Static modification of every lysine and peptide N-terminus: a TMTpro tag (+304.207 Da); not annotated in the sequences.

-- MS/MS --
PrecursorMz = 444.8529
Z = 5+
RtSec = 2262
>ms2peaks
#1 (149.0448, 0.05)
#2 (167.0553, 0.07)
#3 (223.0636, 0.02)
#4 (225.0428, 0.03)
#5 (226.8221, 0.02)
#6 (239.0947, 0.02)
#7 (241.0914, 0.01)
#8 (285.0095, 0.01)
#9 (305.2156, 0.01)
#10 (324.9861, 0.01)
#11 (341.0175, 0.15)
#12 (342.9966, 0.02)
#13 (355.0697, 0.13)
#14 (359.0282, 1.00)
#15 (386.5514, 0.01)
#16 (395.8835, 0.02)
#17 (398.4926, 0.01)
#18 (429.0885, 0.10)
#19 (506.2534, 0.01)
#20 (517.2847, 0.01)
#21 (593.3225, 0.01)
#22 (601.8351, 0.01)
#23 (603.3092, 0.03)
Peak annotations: 506.2534 = y4, 603.3092 = y5, 593.3225 = b6++, 395.8835 = b6+++, 305.2156 = cleaved tag
Best candidate: RREFYEKPTTER
Assignment confidence: 90%
Alternative assignments: nothing close
Elemental formula: C86[13C]14H160N24[15N]4O28; Theoretical neutral mass: 2219.2308 Da; Precursor error: -1.2 ppm; Bonds covered: 3 of 11; Measured neutral mass: 2219.228 Da; Order not shown by the fragments: R1-E6, T9-R12

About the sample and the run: Cleavage enzyme: trypsin. What were the spectra measured on? Orbitrap Fusion Lumos.